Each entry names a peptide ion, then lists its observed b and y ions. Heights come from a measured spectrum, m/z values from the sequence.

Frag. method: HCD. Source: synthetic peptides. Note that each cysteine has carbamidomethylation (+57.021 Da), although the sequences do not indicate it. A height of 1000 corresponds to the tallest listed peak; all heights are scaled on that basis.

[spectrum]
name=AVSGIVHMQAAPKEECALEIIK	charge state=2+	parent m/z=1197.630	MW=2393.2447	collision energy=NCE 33
#Product m/z  I(rel)  annotation
428.250  1000  b5
315.166  865  b4
527.319  242  b6
1065.551  181  b11
1867.940  150  y16
147.113  47  y1
1967.009  38  y17
1329.708  23  y11
934.474  21  y16^2
533.279  10  b11^2
258.145  6  b3

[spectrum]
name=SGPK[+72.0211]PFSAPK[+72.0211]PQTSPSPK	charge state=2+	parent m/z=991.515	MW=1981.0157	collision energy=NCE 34
#Product m/z  I(rel)  annotation
841.441  1000  y8
1138.610  741  y10
147.113  448  y1
442.230  336  b4
1540.801  280  y14
244.166  263  y2
428.250  214  y4
242.114  213  b3
1296.679  209  y12
616.330  171  y6
1209.647  167  y11

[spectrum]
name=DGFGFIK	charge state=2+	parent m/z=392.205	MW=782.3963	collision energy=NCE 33
#Product m/z  I(rel)  annotation
464.287  1000  y4
147.113  714  y1
260.197  588  y2
611.355  198  y5
173.056  170  b2
407.265  139  y3
668.377  97  y6
306.181  36  y5^2
377.146  35  b4
320.124  34  b3

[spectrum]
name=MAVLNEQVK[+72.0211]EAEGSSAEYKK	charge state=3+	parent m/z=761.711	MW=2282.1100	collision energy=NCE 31
#Product m/z  I(rel)  annotation
203.085  1000  b2
302.153  562  b3
869.436  300  y8
1069.516  264  y10
1198.559  248  y11
147.113  233  y1
998.479  228  y9
1398.675  224  y12
991.489  214  y17^2
934.947  212  y16^2
438.271  158  y3
1076.542  137  y19^2
275.208  88  y2
1041.023  84  y18^2
786.381  82  b7
885.450  72  b8
529.280  70  b5
415.237  68  b4
699.841  57  y12^2
812.415  53  y7
638.351  46  y5
725.383  43  y6
567.314  42  y4
1497.743  38  y13
877.926  35  y15^2
435.222  33  y8^2
535.262  31  y10^2
749.375  27  y13^2
707.848  21  b12^2
543.287  19  b9^2
599.783  10  y11^2
658.323  5  b6